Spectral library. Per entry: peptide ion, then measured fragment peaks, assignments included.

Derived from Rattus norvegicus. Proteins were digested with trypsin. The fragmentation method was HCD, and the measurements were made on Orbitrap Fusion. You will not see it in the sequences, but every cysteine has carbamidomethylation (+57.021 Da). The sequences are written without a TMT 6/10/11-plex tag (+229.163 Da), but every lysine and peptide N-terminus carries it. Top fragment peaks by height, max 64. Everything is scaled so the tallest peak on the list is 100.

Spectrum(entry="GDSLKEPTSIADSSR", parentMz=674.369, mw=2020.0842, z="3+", mz=[136.076, 158.092, 173.128, 175.119, 188.160, 230.170, 245.124, 248.181, 259.140, 262.151, 268.129, 315.259, 331.172, 343.254, 349.183, 376.276, 402.219, 446.272, 452.764, 453.255, 456.338, 461.769, 464.210, 466.302, 472.297, 475.766, 480.300, 489.251, 530.824, 535.246, 544.821, 561.298, 571.365, 574.340, 584.397, 602.334, 619.361, 629.873, 643.871, 648.330, 668.365, 678.381, 687.387, 690.341, 698.439, 729.931, 735.362, 773.377, 779.446, 802.462, 810.442, 813.465, 836.408, 836.960, 844.414, 896.466, 923.475, 930.507, 931.505, 931.984, 932.485, 933.462, 1007.476, 1062.502], intensity=[10, 22, 7, 51, 8, 94, 9, 8, 9, 8, 9, 10, 9, 24, 100, 8, 38, 33, 7, 15, 26, 24, 8, 14, 8, 20, 25, 20, 32, 11, 57, 10, 15, 16, 21, 15, 17, 8, 18, 8, 12, 27, 25, 10, 12, 10, 9, 17, 7, 11, 23, 74, 8, 24, 36, 10, 12, 9, 14, 26, 43, 57, 25, 16], annotation=["", "y1-NH3", "", "y1", "", "whole tag", "y2-NH3", "", "", "y2", "y5^2", "", "y3-H2O", "", "y3", "", "b2", "", "", "", "", "", "y4", "", "", "", "b5^2", "b3", "", "y5", "b6^2", "", "", "a4", "", "b4", "", "", "b8^2", "y6", "p-H2O^3", "b9-H2O^2", "b9^2", "", "", "", "y7", "", "b11^2", "", "y13^2", "", "y8", "b12^2", "", "", "", "", "", "", "", "y9", "", "y10"])
Probability: 0.99

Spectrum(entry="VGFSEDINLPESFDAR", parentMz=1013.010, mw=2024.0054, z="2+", mz=[120.081, 158.092, 173.150, 175.119, 176.159, 177.102, 186.153, 187.108, 188.160, 199.108, 201.123, 207.113, 217.082, 227.103, 228.134, 229.129, 229.167, 230.170, 235.108, 246.156, 296.124, 301.244, 314.135, 326.146, 329.239, 332.109, 343.162, 344.157, 350.135, 361.183, 376.276, 386.261, 433.208, 443.192, 479.177, 505.334, 518.188, 533.329, 536.199, 558.219, 576.230, 578.257, 592.366, 595.284, 620.361, 721.409, 749.404, 792.445, 804.352, 821.379, 846.418, 864.430, 934.462, 949.520, 977.514, 1031.480, 1046.536, 1048.505, 1063.563, 1091.557, 1161.589, 1176.647, 1204.641, 1276.619], intensity=[7, 9, 4, 24, 3, 2, 4, 3, 7, 6, 3, 5, 2, 13, 4, 9, 3, 77, 3, 100, 7, 25, 11, 2, 20, 8, 3, 7, 5, 4, 2, 17, 3, 3, 2, 15, 3, 14, 4, 3, 10, 3, 4, 15, 7, 5, 8, 4, 5, 15, 2, 59, 4, 3, 11, 4, 3, 5, 5, 28, 22, 4, 5, 3], annotation=["imm. F", "y1-NH3", "", "y1", "", "", "", "", "", "internal PE-CO", "", "internal FS-CO", "internal SE", "internal PE", "internal IN", "y2-NH3", "", "whole tag", "internal FS", "y2", "internal PES-H2O", "a1", "internal PES", "", "b1", "internal SED", "internal DIN", "y3-NH3", "internal SFD", "y3", "", "b2", "", "", "internal FSED", "a3", "", "b3", "", "", "internal PESFD", "y5-NH3", "a4", "y5", "b4", "a5", "b5", "", "y7-NH3", "y7", "b6-H2O", "b6", "y8", "a7", "b7", "y9-NH3", "", "y9", "a8", "b8", "y10", "a9", "b9", "y11"])
Probability: 0.99

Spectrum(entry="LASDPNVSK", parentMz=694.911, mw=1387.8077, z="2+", mz=[173.149, 175.156, 176.159, 185.092, 186.153, 188.159, 212.103, 229.167, 230.170, 230.176, 248.180, 283.176, 311.171, 313.243, 315.259, 342.271, 343.254, 376.276, 386.297, 398.203, 414.292, 433.298, 447.758, 461.756, 463.308, 473.328, 491.275, 501.323, 505.271, 518.351, 540.791, 541.292, 544.366, 562.377, 570.308, 575.802, 584.808, 598.340, 615.347, 616.350, 618.356, 619.353, 625.827, 626.325, 634.829, 659.393, 676.419, 687.387, 755.462, 756.446, 773.472, 799.451, 827.446, 888.496, 898.519, 926.514, 975.532, 1013.546, 1031.560, 1046.568, 1159.652, 1230.691, 1233.698, 1234.695], intensity=[5, 2, 4, 2, 5, 8, 13, 2, 100, 5, 10, 2, 6, 2, 19, 2, 31, 19, 6, 3, 18, 2, 2, 2, 25, 4, 3, 11, 4, 3, 3, 3, 8, 11, 2, 2, 3, 5, 4, 74, 3, 4, 2, 3, 2, 2, 5, 2, 3, 3, 61, 3, 9, 3, 5, 3, 4, 2, 2, 7, 2, 5, 4, 6], annotation=["", "", "", "", "", "", "internal PN", "", "whole tag", "", "", "", "internal PNV", "", "a1", "", "b1", "y1", "a2", "internal PNVS", "b2", "", "", "", "y2", "a3", "", "b3", "", "", "", "", "y3-H2O", "y3", "", "", "", "b4-H2O", "", "b4", "", "", "", "", "", "y4-NH3", "y4", "", "y5-H2O", "y5-NH3", "y5", "a6", "b6", "y6", "a7", "b7", "y7", "b8", "", "y8", "", "", "", ""])
Probability: 0.99